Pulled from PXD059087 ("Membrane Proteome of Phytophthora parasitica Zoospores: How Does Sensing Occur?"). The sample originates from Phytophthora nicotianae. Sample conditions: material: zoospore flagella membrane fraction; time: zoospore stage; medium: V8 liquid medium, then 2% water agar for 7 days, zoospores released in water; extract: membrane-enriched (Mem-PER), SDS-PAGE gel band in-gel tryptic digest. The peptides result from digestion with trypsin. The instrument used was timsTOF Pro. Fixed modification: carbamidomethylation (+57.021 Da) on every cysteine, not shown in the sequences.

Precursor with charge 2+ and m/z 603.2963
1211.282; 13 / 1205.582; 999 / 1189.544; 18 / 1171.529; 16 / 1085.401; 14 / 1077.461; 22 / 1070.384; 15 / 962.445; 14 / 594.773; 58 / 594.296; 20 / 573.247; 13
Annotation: {"p-H2O++": 594.296, "p-NH3++": 594.773, "y9": 962.445, "y10": 1077.461, "p": 1205.582}
Ranking:
  KDDNEATLGSR	60%
Observed mass: 1204.578 Da